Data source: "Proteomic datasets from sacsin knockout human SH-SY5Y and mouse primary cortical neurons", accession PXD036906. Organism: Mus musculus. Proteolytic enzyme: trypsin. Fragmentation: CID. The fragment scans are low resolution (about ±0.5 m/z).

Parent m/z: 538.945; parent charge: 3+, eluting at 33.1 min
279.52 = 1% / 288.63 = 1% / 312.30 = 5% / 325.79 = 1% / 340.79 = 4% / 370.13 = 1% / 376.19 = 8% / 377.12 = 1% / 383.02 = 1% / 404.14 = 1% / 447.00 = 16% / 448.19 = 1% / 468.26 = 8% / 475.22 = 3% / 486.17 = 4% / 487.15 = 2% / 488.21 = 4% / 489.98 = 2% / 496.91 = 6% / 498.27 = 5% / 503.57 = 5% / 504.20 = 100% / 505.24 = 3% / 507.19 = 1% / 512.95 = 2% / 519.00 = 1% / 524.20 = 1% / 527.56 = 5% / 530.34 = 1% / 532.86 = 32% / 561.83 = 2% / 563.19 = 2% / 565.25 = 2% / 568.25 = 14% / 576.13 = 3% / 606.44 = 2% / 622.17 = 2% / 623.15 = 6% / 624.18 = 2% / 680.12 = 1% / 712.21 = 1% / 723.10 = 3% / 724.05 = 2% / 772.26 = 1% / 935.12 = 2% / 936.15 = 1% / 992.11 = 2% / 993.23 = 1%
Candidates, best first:
1. (tmt)-NAAHGPDTFASAAR	99%
Mods: a TMT 6/10/11-plex tag on the N-terminus
Calculated monoisotopic mass: 1613.8113 Da
Share of listed intensity explained: 31%
Cleavages seen: 5 of 13
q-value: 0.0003
Protein match: Nucleoside diphosphate kinase homolog 7 (Nme7, Q9QXL8)
Protein positions: 222-235
Precursor neutral mass: 1613.813 Da
Fragment assignments:
ion	m/z
b5++	340.79
b7++	447.00
y9++	468.26
y5+	475.22
b3+	486.17
b3+ iso1	487.15
p-H2O+++	532.86
b9-H2O++	561.83
b4+	623.15
b4+ iso1	624.18
y7+	723.10
y9+	935.12
y9+ iso1	936.15